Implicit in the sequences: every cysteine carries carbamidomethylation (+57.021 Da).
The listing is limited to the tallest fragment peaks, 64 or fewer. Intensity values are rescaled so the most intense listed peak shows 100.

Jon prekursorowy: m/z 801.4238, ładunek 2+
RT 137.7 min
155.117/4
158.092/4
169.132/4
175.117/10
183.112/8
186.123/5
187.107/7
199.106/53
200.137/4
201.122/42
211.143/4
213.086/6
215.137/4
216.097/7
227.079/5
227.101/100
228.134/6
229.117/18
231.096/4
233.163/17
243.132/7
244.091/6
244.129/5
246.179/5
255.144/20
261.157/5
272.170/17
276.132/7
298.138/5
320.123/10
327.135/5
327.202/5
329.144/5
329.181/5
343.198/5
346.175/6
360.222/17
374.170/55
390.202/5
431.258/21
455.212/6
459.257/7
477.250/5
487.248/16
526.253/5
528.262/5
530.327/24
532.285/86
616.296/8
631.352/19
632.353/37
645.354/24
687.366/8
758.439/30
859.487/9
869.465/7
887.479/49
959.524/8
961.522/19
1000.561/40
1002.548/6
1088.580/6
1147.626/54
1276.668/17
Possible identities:
1. DLPEFIEIDVANVK	0.99
Modifications: none; Formula: C73H116N16O24; Explained intensity: 43%; Bond coverage: 11 of 13; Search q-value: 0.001; Observed mass: 1600.833 Da; Residues the ladder does not order: D1-L2, V13-K14
Peak identities: 201.122: a2, 229.117: b2, 246.179: y2, 343.198: y3-NH3, 360.222: y3, 374.170: internal PEF, 390.202: internal EFI, 431.258: y4, 455.212: b4, 530.327: y5, 616.296: internal PEFIE, 645.354: y6, 687.366: y12^2, 758.439: y7, 869.465: y8-H2O, 887.479: y8, 1000.561: y9, 1147.626: y10, 1276.668: y11

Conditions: Proteolysis was carried out with trypsin. Data acquired on Q Exactive.